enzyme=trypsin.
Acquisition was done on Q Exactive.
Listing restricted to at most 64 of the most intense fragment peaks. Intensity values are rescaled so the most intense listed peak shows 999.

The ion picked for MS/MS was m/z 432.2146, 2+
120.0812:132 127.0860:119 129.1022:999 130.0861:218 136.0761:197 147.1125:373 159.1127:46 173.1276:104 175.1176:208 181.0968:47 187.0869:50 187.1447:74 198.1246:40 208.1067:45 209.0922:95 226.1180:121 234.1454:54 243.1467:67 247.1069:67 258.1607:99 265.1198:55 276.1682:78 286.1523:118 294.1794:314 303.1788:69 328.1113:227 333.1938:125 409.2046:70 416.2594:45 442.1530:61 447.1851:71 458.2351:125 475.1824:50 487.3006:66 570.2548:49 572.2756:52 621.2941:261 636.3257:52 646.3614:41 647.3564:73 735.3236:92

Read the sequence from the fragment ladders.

A neutral mass of 862.415 Da follows from the precursor at m/z 432.2146 with charge 2+.

y ions read from the C-terminal end; the starting point is water plus a proton (19.018):
y1 147.1125: +128.0947 = K
y2 294.1794: +147.0669 = F
y3 409.2046: +115.0252 = D
y5 621.2941: +212.0895 = perhaps D + P (order unknown)
y6 735.3236: +114.0295 = N
Whole peptide (MH+) minus the last y ion: 128.10 = K

Stepping through the b ions from the N-terminus, beginning from a proton (1.007):
b2 243.1467: +242.1394 = perhaps E + L/I, or K + N (order unknown)
b? 570.2548: +327.1081 = an unassigned stretch
MH+ - H2O - last b ion: 275.16 = perhaps F + K (order unknown)

That gives KN<gap 212.0895>DFK; these steps do not settle the rest.

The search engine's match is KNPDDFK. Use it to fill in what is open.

PD accounts for the 212.0895 gap (calc. 212.080).
Its calculated mass is 862.418 Da, and the precursor gives 862.415.

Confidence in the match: very strong
Ion assignments:
147.11,y1
294.18,y2
409.20,y3
621.29,y5
735.32,y6
243.15,b2
570.25,b5
129.10,y1-H2O
130.09,y1-NH3
276.17,y2-H2O
226.12,b2-NH3
328.11,int PDD
442.15,int NPDD
475.18,int PDDF
120.08,imm F